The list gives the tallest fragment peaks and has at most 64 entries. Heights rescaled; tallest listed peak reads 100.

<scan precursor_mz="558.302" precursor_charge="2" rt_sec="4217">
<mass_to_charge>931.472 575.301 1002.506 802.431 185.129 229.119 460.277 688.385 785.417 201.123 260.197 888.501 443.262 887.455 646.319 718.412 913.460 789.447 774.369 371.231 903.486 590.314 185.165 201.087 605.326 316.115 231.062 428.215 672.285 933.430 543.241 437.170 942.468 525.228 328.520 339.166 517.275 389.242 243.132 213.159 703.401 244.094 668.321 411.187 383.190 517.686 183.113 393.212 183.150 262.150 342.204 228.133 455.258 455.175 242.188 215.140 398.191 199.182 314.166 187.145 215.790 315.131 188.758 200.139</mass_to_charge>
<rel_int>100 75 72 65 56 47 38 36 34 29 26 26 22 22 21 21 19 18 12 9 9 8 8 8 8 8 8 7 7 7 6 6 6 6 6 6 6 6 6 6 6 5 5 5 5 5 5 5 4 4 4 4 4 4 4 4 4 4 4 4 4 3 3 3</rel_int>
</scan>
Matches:
1. LAENIDAQ[Deamidated]LK | firm
Modifications: deamidation on Q8
Theoretical neutral mass: 1114.5870 Da
Backbone bonds with an ion: 8 of 9
Observed mass: 1114.589 Da
Order taken from the database: L9-K10
Interpreted peaks: 260.197: y_2, 389.242: y_3, 460.277: y_4, 575.301: y_5, 688.385: y_6, 802.431: y_7, 931.472: y_8, 1002.506: y_9, 185.129: b_2, 314.166: b_3, 428.215: b_4, 242.188: y_2-H2O, 371.231: y_3-H2O, 913.460: y_8-H2O, 411.187: b_4-NH3, 200.139: int(NI-CO), 201.087: int(AE), 201.123: int(ID-CO), 215.140: int(Q[Deamidated]L-CO), 228.133: int(NI), 229.119: int(ID), 243.132: int(Q[Deamidated]L), 244.094: int(EN), 315.131: int(AEN), 316.115: int(DAQ[Deamidated])

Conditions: Source species: Homo sapiens. Experimental condition: run type: fraction series; material: cell lysate tryptic digest; method: 2D SCX-RP UHPLC-MS/MS, long gradients; fraction: SCX 10 mM salt step. Enzymatic digestion was performed using trypsin. Fragmented by HCD.